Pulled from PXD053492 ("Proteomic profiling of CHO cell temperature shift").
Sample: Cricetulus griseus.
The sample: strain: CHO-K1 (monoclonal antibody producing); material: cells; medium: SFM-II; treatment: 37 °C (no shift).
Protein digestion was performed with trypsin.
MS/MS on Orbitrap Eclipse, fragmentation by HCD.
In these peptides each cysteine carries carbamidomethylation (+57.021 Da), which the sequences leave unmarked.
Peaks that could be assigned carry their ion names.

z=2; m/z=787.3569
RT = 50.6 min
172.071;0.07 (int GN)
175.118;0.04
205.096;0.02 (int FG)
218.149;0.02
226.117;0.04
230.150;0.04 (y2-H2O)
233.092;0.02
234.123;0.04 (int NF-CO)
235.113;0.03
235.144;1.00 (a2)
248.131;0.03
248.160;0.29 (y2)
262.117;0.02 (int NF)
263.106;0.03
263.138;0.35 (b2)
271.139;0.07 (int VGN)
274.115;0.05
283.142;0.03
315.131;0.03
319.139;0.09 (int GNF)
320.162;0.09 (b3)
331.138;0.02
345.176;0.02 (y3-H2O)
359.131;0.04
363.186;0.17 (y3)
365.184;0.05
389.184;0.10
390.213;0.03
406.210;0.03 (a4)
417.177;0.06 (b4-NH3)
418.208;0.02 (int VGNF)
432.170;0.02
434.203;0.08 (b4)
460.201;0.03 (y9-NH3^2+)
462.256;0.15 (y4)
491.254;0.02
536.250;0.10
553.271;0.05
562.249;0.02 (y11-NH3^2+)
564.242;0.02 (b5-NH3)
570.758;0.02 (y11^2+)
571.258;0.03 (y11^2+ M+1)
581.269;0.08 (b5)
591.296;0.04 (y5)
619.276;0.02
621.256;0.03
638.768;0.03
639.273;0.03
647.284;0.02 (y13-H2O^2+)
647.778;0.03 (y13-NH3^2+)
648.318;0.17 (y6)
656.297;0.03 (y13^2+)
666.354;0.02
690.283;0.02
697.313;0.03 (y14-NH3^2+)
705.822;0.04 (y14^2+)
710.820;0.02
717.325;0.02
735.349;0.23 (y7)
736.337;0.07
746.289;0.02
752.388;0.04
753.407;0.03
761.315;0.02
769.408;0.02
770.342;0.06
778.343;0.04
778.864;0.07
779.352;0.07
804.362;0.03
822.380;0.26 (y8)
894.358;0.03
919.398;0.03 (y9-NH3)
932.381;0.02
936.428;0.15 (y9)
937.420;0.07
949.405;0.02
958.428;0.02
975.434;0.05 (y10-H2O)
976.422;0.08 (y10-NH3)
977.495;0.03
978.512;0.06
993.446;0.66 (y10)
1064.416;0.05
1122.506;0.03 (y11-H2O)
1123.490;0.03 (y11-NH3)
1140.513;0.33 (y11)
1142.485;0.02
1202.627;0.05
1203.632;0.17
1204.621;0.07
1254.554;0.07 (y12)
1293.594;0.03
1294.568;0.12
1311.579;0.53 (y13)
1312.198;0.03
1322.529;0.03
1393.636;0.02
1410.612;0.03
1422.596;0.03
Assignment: YVGNFGNSSGEVDTK
Confidence: 99%
Modifications: none
Calculated monoisotopic mass: 1572.7056 Da
Cleavages seen: 13 of 14
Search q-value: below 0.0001